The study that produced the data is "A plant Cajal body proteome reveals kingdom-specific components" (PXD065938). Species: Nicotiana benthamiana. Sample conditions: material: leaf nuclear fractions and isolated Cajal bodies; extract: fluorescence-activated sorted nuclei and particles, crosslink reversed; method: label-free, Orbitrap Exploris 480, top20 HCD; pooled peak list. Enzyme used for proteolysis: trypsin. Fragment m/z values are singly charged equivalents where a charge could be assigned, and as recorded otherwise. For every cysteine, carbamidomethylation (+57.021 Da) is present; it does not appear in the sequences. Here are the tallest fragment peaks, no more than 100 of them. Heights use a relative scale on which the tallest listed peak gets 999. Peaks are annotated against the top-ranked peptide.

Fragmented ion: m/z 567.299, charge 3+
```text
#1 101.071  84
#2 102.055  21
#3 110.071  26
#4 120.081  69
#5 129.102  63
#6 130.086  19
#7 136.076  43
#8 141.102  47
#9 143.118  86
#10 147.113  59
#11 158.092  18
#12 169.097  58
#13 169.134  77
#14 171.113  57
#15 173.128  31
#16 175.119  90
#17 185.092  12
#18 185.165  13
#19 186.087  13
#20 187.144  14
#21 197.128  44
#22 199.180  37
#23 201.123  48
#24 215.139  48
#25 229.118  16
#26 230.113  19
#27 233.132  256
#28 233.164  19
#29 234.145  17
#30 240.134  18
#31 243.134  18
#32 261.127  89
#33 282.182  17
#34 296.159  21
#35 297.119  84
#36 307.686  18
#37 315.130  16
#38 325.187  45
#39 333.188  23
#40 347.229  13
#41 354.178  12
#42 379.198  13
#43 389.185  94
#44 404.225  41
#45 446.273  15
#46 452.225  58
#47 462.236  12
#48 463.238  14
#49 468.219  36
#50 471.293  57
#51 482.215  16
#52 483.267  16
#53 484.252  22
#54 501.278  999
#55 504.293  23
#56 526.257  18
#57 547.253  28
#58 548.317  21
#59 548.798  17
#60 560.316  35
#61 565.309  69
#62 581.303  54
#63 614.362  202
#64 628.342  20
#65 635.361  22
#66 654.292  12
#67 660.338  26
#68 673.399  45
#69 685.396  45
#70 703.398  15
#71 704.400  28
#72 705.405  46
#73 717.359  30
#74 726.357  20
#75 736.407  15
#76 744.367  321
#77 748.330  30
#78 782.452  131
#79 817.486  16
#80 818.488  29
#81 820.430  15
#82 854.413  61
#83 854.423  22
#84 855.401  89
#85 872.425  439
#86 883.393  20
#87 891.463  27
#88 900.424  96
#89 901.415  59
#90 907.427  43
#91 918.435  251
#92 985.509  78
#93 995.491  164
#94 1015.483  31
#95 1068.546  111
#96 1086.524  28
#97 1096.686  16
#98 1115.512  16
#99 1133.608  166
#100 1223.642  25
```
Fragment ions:
175.119: y1
333.188: y3
404.225: y4
501.278: y5
614.362: y6
307.686: y6^2+
685.396: y7
782.452: y8
171.113: b2
547.253: b5
660.338: b6
717.359: b7
918.435: b9
1015.483: b10
1086.524: b11
158.092: y1-NH3
483.267: y5-H2O
484.252: y5-NH3
900.424: b9-H2O
901.415: b9-NH3
143.118: a2
230.113: internal-AAS
240.134: internal-PAA
282.182: internal-PAL
389.185: internal-QM(ox)L
101.071: Q immonium
Matches:
- AVTQM(ox)LGSNPALPAASR (0.99)
Chemical formula: C71H122N22O24S | Monoisotopic mass: 1698.8723 Da | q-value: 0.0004